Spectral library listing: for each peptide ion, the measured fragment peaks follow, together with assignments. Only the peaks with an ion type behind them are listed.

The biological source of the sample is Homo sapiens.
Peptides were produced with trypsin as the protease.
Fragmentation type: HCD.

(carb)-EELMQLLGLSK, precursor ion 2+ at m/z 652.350
    pic 129.102 / 38 [y1-H2O]
    pic 145.060 / 29 [a1]
    pic 147.113 / 26 [y1]
    pic 173.055 / 97 [b1]
    pic 201.123 / 17 [int. LS]
    pic 215.139 / 9 [int. EL-CO]
    pic 234.144 / 33 [y2]
    pic 243.133 / 8 [int. EL]
    pic 302.097 / 100 [b2]
    pic 347.229 / 8 [y3]
    pic 373.190 / 10 [int. LMQ]
    pic 404.248 / 63 [y4]
    pic 415.181 / 55 [b3]
    pic 517.332 / 41 [y5]
    pic 546.218 / 9 [b4]
    pic 630.417 / 43 [y6]
    pic 741.446 / 28 [y7-NH3]
    pic 758.474 / 42 [y7]
    pic 889.512 / 48 [y8]
    pic 1131.639 / 9 [y10]
Chance of being right: 99%

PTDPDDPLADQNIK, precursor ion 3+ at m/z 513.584
    pic 129.102 / 27 [y1-H2O]
    pic 130.086 / 15 [y1-NH3]
    pic 147.113 / 26 [y1]
    pic 314.135 / 25 [b3]
    pic 328.114 / 17 [int. DPD]
    pic 449.753 / 18 [y8^2+]
    pic 502.300 / 13 [y4]
    pic 526.215 / 20 [b5]
    pic 617.327 / 29 [y5]
    pic 623.228 / 18 [b6-H2O]
    pic 641.240 / 100 [b6]
    pic 688.363 / 95 [y6]
    pic 738.293 / 14 [b7]
    pic 801.441 / 14 [y7]
Chance of being right: 99%

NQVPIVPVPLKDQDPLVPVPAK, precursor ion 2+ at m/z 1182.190
    pic 129.102 / 4 [y1-H2O]
    pic 147.113 / 7 [y1]
    pic 169.134 / 5 [int. VP-CO]
    pic 183.149 / 10 [int. PI-CO]
    pic 197.129 / 8 [int. VP]
    pic 211.144 / 23 [int. PI]
    pic 218.150 / 5 [y2]
    pic 226.082 / 15 [b2-NH3]
    pic 243.109 / 100 [b2]
    pic 297.193 / 5 [y3-H2O]
    pic 310.213 / 25 [int. VPI]
    pic 315.203 / 81 [y3]
    pic 325.151 / 7 [b3-NH3]
    pic 339.239 / 5 [int. PLK]
    pic 342.177 / 64 [b3]
    pic 407.265 / 9 [int. PIVP]
    pic 409.281 / 4 [int. VPIV]
    pic 439.230 / 7 [b4]
    pic 506.334 / 10 [int. PIVPV]
    pic 511.324 / 42 [y5]
    pic 552.315 / 10 [b5]
    pic 651.383 / 6 [b6]
    pic 697.352 / 12 [int. PLKDQD]
    pic 758.940 / 6 [y14^2+]
    pic 820.529 / 27 [y8]
    pic 1011.604 / 5 [y19^2+]
    pic 1516.873 / 10 [y14]
    pic 1543.854 / 7 [b14]
    pic 1712.996 / 23 [y16]
Chance of being right: 99%